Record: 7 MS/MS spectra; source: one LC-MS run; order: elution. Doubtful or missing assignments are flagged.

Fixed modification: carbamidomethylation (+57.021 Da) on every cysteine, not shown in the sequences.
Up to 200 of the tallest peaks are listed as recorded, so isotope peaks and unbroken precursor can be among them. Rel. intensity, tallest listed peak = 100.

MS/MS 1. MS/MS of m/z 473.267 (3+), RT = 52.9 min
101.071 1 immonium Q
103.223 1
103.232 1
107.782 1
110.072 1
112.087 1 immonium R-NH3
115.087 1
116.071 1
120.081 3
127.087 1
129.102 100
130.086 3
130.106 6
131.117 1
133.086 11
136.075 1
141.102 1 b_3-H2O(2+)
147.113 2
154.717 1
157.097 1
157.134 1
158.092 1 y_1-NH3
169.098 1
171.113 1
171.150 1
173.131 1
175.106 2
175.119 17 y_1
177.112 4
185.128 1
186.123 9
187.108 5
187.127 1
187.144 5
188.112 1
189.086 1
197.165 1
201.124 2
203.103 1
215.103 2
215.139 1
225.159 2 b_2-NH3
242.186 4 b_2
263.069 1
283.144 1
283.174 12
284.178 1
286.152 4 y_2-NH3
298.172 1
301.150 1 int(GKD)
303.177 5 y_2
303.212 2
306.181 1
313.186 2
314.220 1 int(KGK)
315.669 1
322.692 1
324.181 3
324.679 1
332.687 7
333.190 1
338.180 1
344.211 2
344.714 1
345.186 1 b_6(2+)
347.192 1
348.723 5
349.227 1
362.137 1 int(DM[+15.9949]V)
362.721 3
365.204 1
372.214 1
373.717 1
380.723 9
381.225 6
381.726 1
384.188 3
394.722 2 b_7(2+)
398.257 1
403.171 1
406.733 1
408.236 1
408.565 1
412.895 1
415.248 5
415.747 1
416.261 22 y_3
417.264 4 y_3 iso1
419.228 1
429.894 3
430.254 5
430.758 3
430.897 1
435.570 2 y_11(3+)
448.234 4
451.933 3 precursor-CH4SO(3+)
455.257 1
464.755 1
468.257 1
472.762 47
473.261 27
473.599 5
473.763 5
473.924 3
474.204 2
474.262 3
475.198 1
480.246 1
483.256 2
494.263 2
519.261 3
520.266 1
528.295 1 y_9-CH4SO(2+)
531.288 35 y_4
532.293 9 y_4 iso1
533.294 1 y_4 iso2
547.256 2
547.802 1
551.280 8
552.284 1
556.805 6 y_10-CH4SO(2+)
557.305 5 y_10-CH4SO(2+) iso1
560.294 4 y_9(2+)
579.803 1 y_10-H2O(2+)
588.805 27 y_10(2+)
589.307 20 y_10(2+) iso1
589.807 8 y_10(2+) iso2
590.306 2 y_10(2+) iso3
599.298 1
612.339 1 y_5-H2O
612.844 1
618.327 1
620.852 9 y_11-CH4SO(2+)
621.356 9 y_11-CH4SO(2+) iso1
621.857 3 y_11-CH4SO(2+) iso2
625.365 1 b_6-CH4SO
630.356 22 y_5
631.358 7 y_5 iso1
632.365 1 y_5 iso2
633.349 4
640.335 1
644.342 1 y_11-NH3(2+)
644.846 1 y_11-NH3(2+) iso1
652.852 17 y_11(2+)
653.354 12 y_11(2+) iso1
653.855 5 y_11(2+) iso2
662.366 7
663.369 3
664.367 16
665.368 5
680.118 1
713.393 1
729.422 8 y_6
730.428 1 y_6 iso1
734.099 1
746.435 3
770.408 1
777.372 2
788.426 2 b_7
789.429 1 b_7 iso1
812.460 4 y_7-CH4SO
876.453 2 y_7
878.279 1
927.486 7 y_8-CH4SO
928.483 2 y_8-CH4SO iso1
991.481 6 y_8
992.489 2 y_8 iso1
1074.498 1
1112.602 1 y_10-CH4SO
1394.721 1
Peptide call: LKGKDM[+15.9949]VVDIQR (confidence 0.99)

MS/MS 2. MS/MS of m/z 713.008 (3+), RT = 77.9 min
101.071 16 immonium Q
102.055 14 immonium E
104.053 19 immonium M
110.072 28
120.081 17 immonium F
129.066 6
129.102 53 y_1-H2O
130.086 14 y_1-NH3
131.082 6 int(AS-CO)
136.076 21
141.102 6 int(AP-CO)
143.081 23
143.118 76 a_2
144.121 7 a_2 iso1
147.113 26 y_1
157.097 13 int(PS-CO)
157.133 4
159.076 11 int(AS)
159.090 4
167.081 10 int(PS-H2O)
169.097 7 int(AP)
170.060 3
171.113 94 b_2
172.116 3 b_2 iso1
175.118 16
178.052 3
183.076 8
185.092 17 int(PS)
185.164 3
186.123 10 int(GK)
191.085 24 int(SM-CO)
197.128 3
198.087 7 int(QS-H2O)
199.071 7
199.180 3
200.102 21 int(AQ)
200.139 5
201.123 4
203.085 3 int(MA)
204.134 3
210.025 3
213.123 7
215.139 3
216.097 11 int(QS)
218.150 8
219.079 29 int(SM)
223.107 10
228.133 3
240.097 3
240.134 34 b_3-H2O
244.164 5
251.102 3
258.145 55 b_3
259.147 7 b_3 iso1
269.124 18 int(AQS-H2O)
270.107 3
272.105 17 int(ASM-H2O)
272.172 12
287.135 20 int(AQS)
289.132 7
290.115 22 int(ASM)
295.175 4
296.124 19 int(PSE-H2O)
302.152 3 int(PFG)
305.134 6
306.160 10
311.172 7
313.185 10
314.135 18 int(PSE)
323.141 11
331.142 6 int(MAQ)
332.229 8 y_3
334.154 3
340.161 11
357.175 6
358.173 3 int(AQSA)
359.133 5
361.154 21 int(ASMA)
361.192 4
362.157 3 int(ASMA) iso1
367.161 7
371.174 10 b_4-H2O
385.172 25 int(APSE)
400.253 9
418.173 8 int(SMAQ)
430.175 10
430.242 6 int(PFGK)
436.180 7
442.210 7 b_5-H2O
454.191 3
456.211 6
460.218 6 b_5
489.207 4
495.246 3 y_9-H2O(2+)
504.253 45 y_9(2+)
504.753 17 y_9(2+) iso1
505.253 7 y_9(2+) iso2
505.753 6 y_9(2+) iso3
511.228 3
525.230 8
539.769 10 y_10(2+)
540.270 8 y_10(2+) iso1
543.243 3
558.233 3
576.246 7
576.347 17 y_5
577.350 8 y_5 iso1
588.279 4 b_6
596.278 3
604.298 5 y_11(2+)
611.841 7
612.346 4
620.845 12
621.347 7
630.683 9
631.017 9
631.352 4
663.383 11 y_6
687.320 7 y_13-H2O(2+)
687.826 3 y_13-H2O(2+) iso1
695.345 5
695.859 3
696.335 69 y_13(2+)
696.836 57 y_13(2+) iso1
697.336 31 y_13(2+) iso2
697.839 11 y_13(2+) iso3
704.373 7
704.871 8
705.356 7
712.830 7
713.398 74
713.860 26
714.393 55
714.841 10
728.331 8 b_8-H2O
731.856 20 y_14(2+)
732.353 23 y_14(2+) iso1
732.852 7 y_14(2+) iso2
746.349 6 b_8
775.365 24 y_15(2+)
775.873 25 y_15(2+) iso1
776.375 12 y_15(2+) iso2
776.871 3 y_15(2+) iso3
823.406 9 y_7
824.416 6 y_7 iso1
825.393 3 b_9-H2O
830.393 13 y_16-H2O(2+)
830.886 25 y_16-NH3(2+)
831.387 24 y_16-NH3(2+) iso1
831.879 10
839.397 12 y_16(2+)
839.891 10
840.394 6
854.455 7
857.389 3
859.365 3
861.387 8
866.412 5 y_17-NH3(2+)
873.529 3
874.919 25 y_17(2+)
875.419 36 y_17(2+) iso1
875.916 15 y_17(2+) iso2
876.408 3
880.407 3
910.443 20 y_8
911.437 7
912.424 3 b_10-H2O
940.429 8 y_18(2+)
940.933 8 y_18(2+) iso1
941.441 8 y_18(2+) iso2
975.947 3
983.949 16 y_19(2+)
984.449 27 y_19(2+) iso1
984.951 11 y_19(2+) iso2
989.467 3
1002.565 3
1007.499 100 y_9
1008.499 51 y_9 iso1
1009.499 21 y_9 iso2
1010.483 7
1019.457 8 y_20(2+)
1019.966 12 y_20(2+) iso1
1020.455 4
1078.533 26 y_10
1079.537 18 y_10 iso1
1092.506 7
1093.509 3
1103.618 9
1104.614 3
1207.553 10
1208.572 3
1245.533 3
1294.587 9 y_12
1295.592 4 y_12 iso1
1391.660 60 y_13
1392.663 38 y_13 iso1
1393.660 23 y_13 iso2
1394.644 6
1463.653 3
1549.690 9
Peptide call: VASMAQSAPSEAPSCSPFGKK (confidence 0.99)

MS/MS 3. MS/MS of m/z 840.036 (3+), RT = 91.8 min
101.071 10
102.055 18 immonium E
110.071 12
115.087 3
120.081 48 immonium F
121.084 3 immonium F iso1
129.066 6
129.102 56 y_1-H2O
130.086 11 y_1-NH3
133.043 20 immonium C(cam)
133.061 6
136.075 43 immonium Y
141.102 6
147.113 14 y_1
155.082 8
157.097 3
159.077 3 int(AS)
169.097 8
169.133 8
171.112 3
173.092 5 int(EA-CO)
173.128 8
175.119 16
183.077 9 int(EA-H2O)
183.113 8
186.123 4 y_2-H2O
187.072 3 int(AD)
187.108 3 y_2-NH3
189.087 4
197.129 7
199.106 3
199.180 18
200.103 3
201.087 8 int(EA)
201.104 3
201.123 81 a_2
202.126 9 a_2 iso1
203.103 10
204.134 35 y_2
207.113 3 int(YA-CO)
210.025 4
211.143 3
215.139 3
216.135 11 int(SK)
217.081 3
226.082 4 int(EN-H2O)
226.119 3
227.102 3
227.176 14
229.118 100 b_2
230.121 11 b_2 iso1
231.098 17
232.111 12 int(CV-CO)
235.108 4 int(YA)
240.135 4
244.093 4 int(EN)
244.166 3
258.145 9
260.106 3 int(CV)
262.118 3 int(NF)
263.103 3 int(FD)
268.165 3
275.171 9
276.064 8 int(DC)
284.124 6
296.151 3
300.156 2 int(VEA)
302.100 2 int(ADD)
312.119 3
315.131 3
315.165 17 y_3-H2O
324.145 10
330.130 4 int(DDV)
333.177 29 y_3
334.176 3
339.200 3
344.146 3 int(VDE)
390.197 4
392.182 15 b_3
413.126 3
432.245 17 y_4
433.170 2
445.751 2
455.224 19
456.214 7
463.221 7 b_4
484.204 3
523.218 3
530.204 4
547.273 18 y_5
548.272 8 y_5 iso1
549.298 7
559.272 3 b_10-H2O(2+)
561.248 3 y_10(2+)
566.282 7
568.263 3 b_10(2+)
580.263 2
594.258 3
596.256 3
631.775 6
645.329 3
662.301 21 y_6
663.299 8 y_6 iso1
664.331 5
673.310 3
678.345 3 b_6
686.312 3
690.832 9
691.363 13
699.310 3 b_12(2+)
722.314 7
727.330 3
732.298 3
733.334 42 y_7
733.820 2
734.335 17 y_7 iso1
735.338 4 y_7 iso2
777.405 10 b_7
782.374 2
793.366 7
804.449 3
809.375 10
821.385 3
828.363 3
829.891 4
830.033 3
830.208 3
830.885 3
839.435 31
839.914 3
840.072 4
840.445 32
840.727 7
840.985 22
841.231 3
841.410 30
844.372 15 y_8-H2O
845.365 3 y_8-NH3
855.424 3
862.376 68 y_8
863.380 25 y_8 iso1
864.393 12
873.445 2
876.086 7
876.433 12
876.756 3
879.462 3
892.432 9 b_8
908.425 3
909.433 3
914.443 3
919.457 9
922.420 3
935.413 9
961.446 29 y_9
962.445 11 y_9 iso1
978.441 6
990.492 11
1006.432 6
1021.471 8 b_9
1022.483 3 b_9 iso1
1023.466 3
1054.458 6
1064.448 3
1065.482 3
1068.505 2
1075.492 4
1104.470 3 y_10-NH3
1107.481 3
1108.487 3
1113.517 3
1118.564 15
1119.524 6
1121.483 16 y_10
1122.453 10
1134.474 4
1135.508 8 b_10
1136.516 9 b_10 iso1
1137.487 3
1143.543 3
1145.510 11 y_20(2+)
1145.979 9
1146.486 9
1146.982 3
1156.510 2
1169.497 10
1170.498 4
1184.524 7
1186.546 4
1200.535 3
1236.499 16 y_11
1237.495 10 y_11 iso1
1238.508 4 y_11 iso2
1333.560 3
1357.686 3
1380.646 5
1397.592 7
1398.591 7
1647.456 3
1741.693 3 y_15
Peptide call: VEYASKVDENFDCVEADDVEGK (confidence 0.99)

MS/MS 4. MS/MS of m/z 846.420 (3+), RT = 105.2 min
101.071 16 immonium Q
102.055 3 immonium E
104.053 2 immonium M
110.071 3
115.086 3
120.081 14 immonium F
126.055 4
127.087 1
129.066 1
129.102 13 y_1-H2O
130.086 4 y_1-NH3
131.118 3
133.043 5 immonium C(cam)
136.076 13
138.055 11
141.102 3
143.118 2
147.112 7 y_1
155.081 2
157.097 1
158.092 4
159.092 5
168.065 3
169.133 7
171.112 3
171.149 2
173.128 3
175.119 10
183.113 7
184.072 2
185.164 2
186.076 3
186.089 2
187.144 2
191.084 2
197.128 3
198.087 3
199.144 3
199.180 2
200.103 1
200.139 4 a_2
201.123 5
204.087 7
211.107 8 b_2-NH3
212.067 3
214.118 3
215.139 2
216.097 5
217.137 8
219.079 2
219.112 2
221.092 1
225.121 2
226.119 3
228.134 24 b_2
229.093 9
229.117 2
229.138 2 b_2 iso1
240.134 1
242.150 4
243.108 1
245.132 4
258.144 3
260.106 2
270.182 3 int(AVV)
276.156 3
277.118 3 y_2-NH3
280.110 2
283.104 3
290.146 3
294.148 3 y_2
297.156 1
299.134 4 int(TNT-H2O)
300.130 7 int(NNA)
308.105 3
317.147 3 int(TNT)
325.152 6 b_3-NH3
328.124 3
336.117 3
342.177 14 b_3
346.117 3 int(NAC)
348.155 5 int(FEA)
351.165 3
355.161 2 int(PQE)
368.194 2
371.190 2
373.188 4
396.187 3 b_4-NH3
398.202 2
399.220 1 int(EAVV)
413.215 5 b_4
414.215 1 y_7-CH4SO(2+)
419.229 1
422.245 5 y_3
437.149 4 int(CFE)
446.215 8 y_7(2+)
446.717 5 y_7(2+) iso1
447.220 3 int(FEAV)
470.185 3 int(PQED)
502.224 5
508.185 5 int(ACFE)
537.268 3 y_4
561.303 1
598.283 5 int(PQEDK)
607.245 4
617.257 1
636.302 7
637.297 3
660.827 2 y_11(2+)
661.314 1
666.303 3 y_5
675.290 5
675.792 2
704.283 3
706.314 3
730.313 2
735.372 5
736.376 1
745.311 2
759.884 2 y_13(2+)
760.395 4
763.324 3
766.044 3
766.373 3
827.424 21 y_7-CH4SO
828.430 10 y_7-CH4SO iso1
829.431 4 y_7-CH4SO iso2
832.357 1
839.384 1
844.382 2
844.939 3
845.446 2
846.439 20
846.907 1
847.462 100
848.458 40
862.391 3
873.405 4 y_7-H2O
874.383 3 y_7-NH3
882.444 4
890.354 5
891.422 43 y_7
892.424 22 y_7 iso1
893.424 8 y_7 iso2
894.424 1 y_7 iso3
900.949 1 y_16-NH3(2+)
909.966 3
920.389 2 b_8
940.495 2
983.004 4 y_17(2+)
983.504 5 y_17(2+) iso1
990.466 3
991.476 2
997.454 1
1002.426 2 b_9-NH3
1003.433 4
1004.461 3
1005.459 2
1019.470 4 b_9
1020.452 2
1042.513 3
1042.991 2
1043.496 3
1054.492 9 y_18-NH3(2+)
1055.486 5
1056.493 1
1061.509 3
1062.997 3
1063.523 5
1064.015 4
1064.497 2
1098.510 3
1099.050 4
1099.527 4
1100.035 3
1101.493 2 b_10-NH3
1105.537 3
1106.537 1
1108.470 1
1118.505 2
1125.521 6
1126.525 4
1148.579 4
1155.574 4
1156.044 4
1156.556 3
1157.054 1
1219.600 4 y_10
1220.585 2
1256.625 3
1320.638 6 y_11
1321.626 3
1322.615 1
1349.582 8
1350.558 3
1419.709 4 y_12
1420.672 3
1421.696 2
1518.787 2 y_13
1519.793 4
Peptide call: INNACFEAVVVTNTIPQEDKM[+15.9949]K (confidence 0.99)

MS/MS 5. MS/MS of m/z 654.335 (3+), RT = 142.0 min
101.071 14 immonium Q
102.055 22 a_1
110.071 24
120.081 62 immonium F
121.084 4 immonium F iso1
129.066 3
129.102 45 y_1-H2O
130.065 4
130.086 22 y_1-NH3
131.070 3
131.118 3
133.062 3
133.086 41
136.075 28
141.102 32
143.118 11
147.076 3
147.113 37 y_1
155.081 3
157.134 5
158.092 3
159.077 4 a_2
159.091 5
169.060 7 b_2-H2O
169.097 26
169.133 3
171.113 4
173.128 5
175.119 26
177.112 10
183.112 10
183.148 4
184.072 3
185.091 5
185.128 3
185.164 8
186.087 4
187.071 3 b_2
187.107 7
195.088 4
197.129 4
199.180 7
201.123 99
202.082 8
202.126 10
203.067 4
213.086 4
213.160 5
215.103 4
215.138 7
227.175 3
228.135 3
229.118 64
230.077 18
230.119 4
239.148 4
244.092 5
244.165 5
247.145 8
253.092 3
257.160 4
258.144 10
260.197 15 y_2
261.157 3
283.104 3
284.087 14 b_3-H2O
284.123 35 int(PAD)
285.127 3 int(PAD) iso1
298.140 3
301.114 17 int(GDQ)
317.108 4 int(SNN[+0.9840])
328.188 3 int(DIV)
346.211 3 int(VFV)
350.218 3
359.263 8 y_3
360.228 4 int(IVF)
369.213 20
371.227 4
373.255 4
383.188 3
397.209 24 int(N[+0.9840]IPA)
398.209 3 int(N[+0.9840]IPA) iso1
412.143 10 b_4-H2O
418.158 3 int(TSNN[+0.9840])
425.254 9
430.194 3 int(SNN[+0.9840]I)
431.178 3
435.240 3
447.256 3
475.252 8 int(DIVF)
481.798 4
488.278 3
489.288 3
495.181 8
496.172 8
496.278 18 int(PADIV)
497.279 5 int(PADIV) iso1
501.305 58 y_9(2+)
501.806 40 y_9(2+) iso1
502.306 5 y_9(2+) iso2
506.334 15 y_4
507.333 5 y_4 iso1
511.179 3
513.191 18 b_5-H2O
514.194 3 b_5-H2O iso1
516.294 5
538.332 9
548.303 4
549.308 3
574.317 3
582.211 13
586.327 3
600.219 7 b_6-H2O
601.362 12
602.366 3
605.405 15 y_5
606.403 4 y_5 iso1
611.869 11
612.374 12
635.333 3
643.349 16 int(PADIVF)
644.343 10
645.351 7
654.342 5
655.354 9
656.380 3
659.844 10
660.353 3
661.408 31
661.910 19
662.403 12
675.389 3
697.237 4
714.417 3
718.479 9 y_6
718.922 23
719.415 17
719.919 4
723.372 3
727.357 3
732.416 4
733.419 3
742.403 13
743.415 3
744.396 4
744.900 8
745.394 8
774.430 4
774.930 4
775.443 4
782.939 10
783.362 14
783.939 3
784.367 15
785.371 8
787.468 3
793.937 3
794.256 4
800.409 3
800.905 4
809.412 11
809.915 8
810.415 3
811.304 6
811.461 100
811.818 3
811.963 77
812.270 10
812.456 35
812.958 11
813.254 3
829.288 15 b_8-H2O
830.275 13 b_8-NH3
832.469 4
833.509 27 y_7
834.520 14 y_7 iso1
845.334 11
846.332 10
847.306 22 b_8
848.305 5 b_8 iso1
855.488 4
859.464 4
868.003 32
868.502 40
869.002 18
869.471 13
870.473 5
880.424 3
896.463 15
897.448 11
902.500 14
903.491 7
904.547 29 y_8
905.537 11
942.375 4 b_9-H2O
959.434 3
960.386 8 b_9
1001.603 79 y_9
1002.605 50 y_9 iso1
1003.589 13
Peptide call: EGDQTSNN[+0.9840]IPADIVFVLK (confidence 0.55); else EGDQTSN[+0.9840]NIPADIVFVLK (confidence 0.40)

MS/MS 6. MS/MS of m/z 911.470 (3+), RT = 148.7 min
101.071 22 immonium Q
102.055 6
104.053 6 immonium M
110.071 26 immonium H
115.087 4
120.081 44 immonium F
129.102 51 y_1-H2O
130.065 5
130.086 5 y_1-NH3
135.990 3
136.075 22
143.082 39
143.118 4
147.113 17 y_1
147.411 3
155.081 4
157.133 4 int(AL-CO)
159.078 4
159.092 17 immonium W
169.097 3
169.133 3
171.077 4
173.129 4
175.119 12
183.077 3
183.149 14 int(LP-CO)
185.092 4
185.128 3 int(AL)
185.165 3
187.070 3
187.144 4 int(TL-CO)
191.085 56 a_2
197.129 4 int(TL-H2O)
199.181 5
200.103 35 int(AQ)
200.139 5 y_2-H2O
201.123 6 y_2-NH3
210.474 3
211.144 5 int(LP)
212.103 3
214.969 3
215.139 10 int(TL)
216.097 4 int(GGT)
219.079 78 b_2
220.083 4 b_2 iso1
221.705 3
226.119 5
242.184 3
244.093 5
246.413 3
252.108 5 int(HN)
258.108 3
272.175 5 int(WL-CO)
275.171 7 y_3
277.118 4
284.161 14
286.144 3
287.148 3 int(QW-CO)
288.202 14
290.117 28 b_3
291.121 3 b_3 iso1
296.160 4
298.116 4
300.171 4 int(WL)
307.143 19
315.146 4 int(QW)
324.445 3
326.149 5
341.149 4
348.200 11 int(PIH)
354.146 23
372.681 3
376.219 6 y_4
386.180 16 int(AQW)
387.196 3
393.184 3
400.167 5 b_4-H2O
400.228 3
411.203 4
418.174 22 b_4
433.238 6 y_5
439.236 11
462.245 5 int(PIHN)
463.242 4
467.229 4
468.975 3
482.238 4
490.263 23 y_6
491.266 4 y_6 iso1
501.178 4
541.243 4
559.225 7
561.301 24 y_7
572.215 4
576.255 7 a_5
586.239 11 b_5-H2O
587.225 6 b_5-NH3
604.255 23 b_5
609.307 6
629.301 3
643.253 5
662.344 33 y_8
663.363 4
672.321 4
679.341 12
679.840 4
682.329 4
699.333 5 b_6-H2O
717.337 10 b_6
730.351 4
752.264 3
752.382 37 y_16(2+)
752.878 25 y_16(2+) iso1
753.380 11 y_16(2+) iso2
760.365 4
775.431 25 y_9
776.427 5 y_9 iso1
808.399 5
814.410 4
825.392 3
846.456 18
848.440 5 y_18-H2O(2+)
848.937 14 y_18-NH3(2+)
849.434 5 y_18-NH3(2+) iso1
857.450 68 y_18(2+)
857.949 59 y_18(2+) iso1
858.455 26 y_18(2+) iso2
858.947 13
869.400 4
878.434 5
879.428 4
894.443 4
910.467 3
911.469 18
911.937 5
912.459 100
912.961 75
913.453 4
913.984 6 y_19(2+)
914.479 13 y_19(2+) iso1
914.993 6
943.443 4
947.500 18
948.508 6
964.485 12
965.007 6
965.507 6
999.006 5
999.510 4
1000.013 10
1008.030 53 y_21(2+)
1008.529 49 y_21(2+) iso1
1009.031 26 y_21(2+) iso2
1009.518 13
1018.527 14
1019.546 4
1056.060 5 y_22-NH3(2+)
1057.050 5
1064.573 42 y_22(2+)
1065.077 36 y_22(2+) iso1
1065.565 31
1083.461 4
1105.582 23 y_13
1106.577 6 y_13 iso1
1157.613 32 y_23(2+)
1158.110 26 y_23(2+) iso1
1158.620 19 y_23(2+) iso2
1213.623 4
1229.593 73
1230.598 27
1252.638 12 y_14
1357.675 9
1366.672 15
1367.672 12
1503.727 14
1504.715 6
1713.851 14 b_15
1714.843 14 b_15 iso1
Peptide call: SMAQWLSTLPIHNFSATALTAGGTGAK at M+1 (confidence 0.90)

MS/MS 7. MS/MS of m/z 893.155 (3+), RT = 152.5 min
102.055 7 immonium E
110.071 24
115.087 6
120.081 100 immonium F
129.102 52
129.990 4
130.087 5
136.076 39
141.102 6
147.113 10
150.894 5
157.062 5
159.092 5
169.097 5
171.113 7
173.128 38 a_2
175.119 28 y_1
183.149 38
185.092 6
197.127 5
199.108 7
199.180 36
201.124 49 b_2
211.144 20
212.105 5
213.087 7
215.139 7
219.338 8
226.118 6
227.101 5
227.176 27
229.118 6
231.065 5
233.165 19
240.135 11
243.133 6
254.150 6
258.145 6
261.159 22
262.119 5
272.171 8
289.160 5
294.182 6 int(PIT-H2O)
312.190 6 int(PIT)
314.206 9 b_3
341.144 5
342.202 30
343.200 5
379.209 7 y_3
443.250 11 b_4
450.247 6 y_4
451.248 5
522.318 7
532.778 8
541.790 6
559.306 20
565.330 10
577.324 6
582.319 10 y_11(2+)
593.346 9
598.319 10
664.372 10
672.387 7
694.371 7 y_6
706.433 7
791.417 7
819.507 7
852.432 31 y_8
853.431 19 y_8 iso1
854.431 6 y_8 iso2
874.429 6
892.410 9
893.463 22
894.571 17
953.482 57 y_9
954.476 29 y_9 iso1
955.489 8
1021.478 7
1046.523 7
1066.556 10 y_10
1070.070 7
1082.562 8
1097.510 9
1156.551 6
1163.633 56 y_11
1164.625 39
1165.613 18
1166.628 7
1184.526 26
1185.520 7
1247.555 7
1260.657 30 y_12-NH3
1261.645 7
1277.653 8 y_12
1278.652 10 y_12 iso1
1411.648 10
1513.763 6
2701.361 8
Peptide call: SLIEKPPILSSSFNPITGTMLAGFR at M+1 (confidence 0.90)

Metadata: Biological source: Homo sapiens. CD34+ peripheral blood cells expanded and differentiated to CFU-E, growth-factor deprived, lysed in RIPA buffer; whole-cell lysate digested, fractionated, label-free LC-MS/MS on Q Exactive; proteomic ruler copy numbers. Recorded for this sample: strain: primary erythroid progenitor (CFU-E) cells; material: whole cell lysate; clinical group: healthy donor; treatment: unstimulated, growth factor deprived; method: label-free LC-MS/MS, Q Exactive. Proteins were subjected to digestion with trypsin. Fragmentation = HCD.